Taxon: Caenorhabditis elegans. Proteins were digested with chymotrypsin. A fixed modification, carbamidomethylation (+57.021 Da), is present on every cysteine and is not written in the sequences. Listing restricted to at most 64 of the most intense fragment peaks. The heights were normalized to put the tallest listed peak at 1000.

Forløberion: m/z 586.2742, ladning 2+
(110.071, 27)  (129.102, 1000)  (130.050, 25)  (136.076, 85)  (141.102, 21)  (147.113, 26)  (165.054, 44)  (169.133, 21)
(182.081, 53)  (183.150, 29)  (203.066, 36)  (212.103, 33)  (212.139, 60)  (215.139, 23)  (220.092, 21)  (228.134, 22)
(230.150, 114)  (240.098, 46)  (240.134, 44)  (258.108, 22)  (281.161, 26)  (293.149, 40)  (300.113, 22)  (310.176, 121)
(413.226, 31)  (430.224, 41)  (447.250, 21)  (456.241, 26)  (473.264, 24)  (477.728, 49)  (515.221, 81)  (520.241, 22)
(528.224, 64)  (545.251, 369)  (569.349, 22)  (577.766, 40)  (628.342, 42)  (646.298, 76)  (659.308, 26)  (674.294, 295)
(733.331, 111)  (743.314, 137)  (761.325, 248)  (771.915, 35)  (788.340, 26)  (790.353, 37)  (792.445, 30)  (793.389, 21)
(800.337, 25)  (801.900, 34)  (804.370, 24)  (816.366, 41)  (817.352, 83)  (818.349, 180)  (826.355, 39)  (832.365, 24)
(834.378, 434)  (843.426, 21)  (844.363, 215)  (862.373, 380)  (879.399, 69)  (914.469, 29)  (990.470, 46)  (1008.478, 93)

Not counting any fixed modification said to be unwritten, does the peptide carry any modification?
No, none.

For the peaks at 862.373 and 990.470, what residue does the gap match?
Subtraction gives 128.097, which matches the residue mass of lysine (K) (128.095).

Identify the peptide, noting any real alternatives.
1. RCLDESTKY 99%

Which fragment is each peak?
834.378 = a7+; 862.373 = b7+; 545.251 = b4+; 674.294 = b5+; 761.325 = b6+; 844.363 = b7-H2O+; 743.314 = b6-H2O+; 310.176 = y2+; 733.331 = a6+; 136.076 = imm(Y); 646.298 = a5+; 528.224 = b4-NH3+; 182.081 = y1+; 990.470 = b8+; 430.224 = b3+; 577.766 = parent-NH3++; 293.149 = y2-NH3+; 300.113 = b2-NH3+

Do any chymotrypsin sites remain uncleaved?
Missed cleavages: 1; C-terminal to L3.

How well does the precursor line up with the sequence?
That is an error of -0.1 ppm, since the calculated m/z is 586.2742.